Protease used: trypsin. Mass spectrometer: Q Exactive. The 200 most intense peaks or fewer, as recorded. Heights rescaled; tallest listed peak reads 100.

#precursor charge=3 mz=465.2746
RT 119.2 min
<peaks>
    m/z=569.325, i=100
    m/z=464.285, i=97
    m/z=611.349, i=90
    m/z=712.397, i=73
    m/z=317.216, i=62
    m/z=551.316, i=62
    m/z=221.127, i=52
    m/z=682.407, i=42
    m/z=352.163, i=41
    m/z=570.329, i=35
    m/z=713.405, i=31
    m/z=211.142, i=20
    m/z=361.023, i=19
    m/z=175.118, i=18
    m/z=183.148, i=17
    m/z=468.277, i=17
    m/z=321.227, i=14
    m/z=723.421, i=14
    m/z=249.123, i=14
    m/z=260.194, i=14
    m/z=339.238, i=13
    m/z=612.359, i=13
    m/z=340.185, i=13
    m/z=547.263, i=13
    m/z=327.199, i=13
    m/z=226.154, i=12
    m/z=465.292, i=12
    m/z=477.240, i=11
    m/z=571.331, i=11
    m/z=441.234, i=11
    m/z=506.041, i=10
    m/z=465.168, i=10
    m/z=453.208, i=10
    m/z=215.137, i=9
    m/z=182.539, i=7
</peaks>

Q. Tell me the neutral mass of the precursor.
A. 1392.802 Da, where the mass equals 3 times (m/z − 1.00728).

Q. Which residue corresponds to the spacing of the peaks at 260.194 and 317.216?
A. Difference 57.022, in line with glycine (G) (residue mass 57.021).

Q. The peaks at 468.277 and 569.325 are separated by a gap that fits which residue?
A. A gap of 101.048 fits threonine (T), residue mass 101.048.

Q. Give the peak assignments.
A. 569.33 [b5+]; 611.35 [y5+]; 712.40 [y6+]; 317.22 [y3+]; 551.32 [b5-H2O+]; 221.13 [int. TF-CO]; 682.41 [b6+]; 352.16 [int. FFG]; 570.33 [b5+ 13C]; 713.41 [y6+ 13C]; 211.14 [int. PL]; 183.15 [int. PL-CO]; 468.28 [b4+]; 321.23 [b3-H2O+]; 249.12 [int. TF]; 260.19 [y2+]; 339.24 [b3+]; 340.19 [int. PLE]; 226.15 [b2+]; 571.33 [b5+ 13C2]; 441.23 [int. PLET]; 453.21 [int. TFFG]; 215.14 [int. TL]

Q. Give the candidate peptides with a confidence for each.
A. KPLETLTFFGIK [high, 99%]